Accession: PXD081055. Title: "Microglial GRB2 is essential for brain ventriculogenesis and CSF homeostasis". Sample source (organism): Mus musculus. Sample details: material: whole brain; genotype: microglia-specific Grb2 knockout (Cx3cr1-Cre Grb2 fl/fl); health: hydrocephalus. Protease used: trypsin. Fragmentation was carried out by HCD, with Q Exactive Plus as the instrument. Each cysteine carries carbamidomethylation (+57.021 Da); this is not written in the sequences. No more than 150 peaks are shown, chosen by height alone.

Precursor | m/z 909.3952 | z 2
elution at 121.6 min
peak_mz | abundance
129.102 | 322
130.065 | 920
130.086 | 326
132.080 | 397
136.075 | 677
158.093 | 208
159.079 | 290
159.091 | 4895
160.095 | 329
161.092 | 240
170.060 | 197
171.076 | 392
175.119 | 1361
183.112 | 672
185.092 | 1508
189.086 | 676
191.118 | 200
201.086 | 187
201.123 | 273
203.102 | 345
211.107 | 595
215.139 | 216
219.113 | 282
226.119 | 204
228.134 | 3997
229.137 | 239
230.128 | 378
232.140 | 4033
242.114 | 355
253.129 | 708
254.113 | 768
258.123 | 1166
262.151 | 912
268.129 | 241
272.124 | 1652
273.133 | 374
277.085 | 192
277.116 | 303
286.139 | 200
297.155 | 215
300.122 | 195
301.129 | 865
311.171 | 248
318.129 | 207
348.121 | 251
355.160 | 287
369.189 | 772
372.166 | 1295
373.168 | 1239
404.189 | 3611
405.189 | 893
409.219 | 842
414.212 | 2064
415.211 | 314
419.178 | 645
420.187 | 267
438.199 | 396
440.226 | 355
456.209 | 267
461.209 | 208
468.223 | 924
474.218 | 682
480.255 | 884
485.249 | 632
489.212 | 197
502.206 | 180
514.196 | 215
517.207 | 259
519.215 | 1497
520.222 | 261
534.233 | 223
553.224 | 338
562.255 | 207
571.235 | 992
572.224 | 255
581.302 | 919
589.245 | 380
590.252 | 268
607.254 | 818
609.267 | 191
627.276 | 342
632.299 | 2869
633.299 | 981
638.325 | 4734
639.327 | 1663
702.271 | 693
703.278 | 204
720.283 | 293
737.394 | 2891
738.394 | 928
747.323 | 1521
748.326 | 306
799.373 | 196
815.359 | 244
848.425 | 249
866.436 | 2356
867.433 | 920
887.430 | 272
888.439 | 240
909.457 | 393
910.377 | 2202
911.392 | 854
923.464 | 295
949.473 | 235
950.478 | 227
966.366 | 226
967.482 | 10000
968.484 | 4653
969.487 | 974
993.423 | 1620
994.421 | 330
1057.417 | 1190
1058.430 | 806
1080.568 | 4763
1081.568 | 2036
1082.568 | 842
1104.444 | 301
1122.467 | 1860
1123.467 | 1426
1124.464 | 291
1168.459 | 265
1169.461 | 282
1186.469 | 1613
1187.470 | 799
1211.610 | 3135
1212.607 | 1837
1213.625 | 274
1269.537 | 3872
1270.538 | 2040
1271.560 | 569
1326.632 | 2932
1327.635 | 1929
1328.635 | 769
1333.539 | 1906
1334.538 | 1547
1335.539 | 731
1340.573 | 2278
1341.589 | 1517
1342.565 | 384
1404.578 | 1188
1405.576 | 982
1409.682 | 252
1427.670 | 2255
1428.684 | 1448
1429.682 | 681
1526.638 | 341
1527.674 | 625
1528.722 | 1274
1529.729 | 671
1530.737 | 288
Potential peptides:
- LNWAFEM[+15.9949]YDLDGDGR (prob. 99%)
Calculated mass: 1816.7726 Da; Share of listed intensity explained: 36%; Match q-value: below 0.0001; From protein: Hippocalcin-like protein 4 (Hpcal4, Q8BGZ1); Residues: 101-115; Organism: Mus musculus; Precursor neutral mass: 1816.776 Da
Labelled peaks: 136.075 -> imm(Y), 158.093 -> y1-NH3+, 159.091 -> imm(W), 160.095 -> imm(W) isotope, 175.119 -> y1+, 211.107 -> b2-NH3+, 228.134 -> b2+, 229.137 -> b2+ isotope, 232.140 -> y2+, 286.139 -> int LDG, 372.166 -> int NWA, 404.189 -> y4+, 405.189 -> int WAF, 414.212 -> b3+, 415.211 -> b3+ isotope, 468.223 -> b4-NH3+, 485.249 -> b4+, 519.215 -> y5+, 520.222 -> y5+ isotope, 534.233 -> int WAFE, 632.299 -> y6+, 633.299 -> y6+ isotope, 747.323 -> y7+, 748.326 -> y7+ isotope, 993.423 -> y9-CH4SO+, 994.421 -> y9-CH4SO+ isotope, 1057.417 -> y9+, 1122.467 -> y10-CH4SO+, 1123.467 -> y10-CH4SO+ isotope, 1124.464 -> y10-CH4SO+ 2nd isotope, 1169.461 -> b9-NH3+, 1269.537 -> y11-CH4SO+, 1270.538 -> y11-CH4SO+ isotope, 1333.539 -> y11+, 1334.538 -> y11+ isotope, 1335.539 -> y11+ 2nd isotope, 1340.573 -> y12-CH4SO+, 1404.578 -> y12+, 1405.576 -> y12+ isotope
Another precursor seems to contribute: STTTTDMITEVGTAFSR, 2+, precursor 909.44. Ions: 189.086 -> b2+, 262.151 -> y2+, 409.219 -> y3+, 480.255 -> y4+, 581.302 -> y5+, 607.254 -> b6+, 638.325 -> y6+, 737.394 -> y7+, 866.436 -> y8+, 967.482 -> y9+, 1080.568 -> y10+, 1211.610 -> y11+, 1326.632 -> y12+, 1528.722 -> y14+